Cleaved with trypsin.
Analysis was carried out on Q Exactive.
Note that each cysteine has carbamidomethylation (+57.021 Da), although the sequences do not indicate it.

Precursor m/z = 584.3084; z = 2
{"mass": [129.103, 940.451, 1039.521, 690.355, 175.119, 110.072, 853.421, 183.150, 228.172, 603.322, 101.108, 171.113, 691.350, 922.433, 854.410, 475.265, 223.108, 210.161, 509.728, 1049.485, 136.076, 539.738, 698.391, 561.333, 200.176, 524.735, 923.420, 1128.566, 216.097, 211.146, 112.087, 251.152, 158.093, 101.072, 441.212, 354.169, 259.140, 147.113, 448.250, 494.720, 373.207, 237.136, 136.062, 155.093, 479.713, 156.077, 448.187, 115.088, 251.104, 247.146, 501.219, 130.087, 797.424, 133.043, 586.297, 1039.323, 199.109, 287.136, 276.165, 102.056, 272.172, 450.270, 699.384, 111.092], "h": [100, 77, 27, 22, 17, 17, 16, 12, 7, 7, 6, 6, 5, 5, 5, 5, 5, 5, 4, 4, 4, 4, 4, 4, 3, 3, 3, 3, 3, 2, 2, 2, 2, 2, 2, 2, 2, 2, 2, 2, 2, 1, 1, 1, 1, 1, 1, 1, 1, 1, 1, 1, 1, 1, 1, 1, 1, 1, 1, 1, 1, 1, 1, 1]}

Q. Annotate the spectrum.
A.
- 101.072: imm Q
- 101.108: a1
- 112.087: imm R-17
- 136.076: imm Y
- 158.093: y1-17
- 175.119: y1
- 200.176: a2
- 210.161: b2-18
- 211.146: b2-17
- 216.097: int SQ
- 223.108: int SY-28
- 228.172: b2
- 251.104: int SY
- 259.140: y2-17
- 276.165: y2
- 287.136: int SQA
- 475.265: y4
- 586.297: y5-17
- 603.322: y5
- 690.355: y6
- 853.421: y7
- 922.433: y8-18
- 923.420: y8-17
- 940.451: y8
- 1039.521: y9

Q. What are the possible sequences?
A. KVSYSQAQTR
Probability: 99%

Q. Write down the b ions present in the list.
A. b2.

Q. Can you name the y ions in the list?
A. y1, y2, y4, y5, y6, y7, y8 and y9.

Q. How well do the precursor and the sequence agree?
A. With a calculated m/z of 584.3095, the error comes to -1.8 ppm.